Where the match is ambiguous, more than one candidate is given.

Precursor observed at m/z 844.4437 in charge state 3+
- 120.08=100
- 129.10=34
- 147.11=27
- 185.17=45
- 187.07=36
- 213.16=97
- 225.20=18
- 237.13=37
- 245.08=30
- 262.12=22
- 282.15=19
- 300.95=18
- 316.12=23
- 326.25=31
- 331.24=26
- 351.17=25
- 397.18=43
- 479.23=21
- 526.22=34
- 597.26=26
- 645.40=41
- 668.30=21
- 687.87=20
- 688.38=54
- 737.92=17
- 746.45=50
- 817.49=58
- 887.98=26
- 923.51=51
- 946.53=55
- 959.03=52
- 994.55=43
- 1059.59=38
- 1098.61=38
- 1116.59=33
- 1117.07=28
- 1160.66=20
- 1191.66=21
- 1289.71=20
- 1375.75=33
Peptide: EGLDEAAAN(deam)ELKETLEATGASVALK
Confidence in the match: 95%
Other contenders: none
Mods: deamidation on N9
Chemical formula: C107H179N27O43
Calculated mass: 2530.2650 Da
Precursor mass error: +17.5 ppm
Matched intensity: 54%
Cleavages seen: 14 of 24
Source protein: Large ribosomal subunit protein bL12 (rplL, A0A9Q3SVM8)
Organism: Leuconostoc gasicomitatum
Residues whose order the peaks leave open: E1-G2, D4-E5, N9-K12, T14-L15, G19-V22, A23-L24
Ion assignments: {"129.10": "y1-H2O", "147.11": "y1", "187.07": "b2", "245.08": "int DE", "282.15": "b3-H2O", "316.12": "int DEA", "331.24": "y3", "397.18": "b4-H2O", "526.22": "b5-H2O", "597.26": "b6-H2O", "645.40": "y7", "668.30": "b7-H2O", "746.45": "y8", "817.49": "y9", "887.98": "y17^2", "923.51": "y18^2", "946.53": "y10", "959.03": "y19^2", "994.55": "y20^2", "1116.59": "y22^2", "1160.66": "y12", "1289.71": "y13"}

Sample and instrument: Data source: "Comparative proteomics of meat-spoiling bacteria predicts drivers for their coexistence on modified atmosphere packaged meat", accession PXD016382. Peptides were produced with trypsin as the protease. Fragmentation by HCD; spectra measured on Q Exactive HF-X.